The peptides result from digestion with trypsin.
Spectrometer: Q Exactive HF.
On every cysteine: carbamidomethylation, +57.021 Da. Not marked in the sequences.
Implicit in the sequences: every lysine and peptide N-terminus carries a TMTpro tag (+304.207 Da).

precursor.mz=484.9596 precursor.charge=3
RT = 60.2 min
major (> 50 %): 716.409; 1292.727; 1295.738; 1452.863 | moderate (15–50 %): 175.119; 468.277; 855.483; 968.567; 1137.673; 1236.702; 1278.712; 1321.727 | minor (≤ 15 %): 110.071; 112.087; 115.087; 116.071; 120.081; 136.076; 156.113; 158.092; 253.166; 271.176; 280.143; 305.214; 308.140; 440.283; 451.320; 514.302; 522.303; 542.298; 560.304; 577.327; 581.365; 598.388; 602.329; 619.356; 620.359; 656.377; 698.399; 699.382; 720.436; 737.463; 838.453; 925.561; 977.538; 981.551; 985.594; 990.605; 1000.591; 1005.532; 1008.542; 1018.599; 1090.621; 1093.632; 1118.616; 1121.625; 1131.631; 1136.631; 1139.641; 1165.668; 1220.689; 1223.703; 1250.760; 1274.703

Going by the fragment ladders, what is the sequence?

Precursor: m/z 484.9596; charge: 3+; neutral mass: 1451.857 Da.

The y series goes from the C-terminus, and its starting value is water plus a proton (19.018):
y1 175.119: +156.101 = R
y? 522.303: +347.184 = an open gap
y? 619.356: +97.053 = P
y? 716.409: +97.053 = P
y? 985.594: +269.185 = possibly L/I + R (order not shown)
What is left from the last y ion to MH+: 467.27 = Y with the terminal +304.21

From the N-terminus, the b series, with one proton (1.007) as its origin:
b1 468.277: +467.270 = Y with the terminal +304.21
b2 581.365: +113.088 = L/I
b3 737.463: +156.098 = R
b? 1018.599: +281.136 = an open gap
b? 1165.668: +147.069 = F
Taking water and the last b ion from MH+ leaves 269.19 = possibly L/I + R (order not shown)

b 1018.599 plus y 522.303 differs from the neutral mass plus two protons by 87.03 = S
b 1165.668 plus y 175.119 differs from the neutral mass plus two protons by 113.08 = L/I

Match = YLRPPSFLR, mass (calc.) = 1451.857 Da. These steps cannot tell L from I.

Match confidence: 0.99
Fragment annotation: 175.119 y1 +R, 522.303 y4 +SFL, 619.356 y5 +P, 716.409 y6 +P, 985.594 y8 +LR, 468.277 b1 +Y, 581.365 b2 +L, 737.463 b3 +R, 1018.599 b6 +PPS, 1165.668 b7 +F, 158.092 y1-NH3, 271.176 y2-NH3, 602.329 y5-NH3, 698.399 y6-H2O, 699.382 y6-NH3, 855.483 y7-NH3, 968.567 y8-NH3, 720.436 b3-NH3, 1000.591 b6-H2O, 440.283 a1, 990.605 a6, 1137.673 a7, 1452.863 p, 542.298 PPSFL internal, 112.087 R-NH3 immonium, 120.081 F immonium, 136.076 Y immonium, 305.214 whole tag